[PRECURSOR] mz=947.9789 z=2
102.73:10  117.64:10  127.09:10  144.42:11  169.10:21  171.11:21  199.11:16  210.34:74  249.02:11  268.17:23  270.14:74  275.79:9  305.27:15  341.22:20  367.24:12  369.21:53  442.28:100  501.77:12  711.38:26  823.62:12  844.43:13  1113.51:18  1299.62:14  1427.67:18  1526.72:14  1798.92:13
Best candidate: TPAVVQSVDDATPGDPVAR
Match confidence: 0.90
Share of listed intensity explained: 64% | Order not shown by the fragments: T1-P2, S7-V8, D9-T12, P13-D15, P16-R19
Labelled peaks:
y4	442.28
b3	270.14
b4	369.21
y7	711.38
internal PAV	268.17
internal PA	169.10
a2	171.11
a4	341.22
y14	1427.67
y11	1113.51
b2	199.11
y13	1299.62

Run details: Sampled organism(s): Cupriavidus necator H16. Sample conditions: strain: Re2058/pCB113 (derived from H16); material: promoter pull-down eluate from crude protein extract; medium: mineral salts medium with canola oil and urea; treatment: promoter DNA pull-down. Cleavage enzyme: trypsin. The data come from Q Exactive HF. Charge deconvolution was applied to those fragments whose charge was readable.